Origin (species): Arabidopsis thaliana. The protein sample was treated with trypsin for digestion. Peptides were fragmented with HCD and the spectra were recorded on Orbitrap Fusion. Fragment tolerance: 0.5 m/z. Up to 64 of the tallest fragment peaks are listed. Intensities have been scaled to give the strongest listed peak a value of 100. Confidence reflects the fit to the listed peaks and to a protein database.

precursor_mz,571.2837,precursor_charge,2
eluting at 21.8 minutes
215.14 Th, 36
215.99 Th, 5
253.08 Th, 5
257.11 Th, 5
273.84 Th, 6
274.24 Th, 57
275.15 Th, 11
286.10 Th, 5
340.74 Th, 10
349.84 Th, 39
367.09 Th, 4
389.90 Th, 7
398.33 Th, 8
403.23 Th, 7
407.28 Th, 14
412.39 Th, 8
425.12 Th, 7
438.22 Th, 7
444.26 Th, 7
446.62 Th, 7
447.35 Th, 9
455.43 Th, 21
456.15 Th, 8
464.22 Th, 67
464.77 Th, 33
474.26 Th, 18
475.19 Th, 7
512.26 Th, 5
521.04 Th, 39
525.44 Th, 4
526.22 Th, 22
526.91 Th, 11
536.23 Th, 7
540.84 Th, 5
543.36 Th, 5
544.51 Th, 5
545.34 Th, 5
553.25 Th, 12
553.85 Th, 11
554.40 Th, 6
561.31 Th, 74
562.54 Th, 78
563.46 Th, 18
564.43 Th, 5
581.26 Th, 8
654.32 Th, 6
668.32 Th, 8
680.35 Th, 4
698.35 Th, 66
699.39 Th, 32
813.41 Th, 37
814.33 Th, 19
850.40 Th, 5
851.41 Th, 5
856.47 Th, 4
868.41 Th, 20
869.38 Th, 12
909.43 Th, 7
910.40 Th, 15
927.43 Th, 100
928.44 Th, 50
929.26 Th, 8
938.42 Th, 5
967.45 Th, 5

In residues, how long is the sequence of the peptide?
10 residues long.

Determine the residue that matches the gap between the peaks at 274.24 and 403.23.
A difference of 128.99 is observed; it matches glutamate (E), residue mass 129.04.

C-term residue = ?
R = arginine.

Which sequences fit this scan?
* TLNDHSAEVR	confident, 99%

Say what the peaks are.
  215.14 b2
  257.11 y2-17
  274.24 y2
  340.74 y6-18(2+)
  349.84 y6(2+)
  398.33 y7-18(2+)
  403.23 y3
  407.28 y7(2+)
  444.26 b4
  455.43 y8-18(2+)
  464.22 y8(2+)
  474.26 y4
  475.19 y4 isotope
  521.04 y9(2+)
  543.36 y5-18
  553.25 a5
  561.31 y5
  562.54 precursor-18(2+)
  581.26 b5
  668.32 b6
  680.35 y6-18
  698.35 y6
  699.39 y6 isotope
  813.41 y7
  814.33 y7 isotope
  850.40 b8-18
  868.41 b8
  869.38 b8 isotope
  909.43 y8-18
  910.40 y8-17
  927.43 y8
  928.44 y8 isotope
  967.45 b9

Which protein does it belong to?
Pre-mRNA-processing factor 19 homolog 2 (PRP19B, O22785), residues 304 to 313 (other genes whose proteins hold it: 2).

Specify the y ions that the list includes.
y2, y3, y4, y5, y6, y7, y8 and y9.